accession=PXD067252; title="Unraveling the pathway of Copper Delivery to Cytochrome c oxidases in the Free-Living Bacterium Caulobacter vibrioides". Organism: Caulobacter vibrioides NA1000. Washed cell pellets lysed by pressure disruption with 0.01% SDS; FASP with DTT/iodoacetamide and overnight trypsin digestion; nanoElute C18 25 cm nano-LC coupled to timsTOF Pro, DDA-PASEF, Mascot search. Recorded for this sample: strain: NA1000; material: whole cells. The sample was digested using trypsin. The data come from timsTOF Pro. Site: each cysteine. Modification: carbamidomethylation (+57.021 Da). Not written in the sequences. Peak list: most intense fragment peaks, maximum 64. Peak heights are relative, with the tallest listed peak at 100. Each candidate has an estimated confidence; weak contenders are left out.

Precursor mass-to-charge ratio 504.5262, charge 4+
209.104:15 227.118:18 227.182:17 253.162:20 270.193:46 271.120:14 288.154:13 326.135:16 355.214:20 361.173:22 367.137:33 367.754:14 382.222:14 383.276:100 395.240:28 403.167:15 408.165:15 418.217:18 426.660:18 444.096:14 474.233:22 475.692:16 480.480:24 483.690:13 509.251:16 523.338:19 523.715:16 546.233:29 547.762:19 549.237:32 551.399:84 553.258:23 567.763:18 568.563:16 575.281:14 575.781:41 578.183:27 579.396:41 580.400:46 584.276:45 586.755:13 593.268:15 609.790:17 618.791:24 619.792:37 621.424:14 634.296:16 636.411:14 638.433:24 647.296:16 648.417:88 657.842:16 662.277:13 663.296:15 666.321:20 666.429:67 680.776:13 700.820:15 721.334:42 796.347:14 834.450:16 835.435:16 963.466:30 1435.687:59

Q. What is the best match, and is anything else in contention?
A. LRLPVSLSWELHNDHAK - very strong, 99%

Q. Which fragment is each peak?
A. 355.214 = y3, 584.276 = y5, 721.334 = y6, 361.173 = y6++, 963.466 = y8, 575.281 = y9++, 618.791 = y10++, 270.193 = b2, 383.276 = b3, 579.396 = b5, 666.429 = b6, 609.790 = y10-H2O++, 666.321 = y11-H2O++, 253.162 = b2-NH3, 648.417 = b6-H2O, 551.399 = a5, 638.433 = a6, 288.154 = int SLS, 367.137 = int HND, 474.233 = int SLSW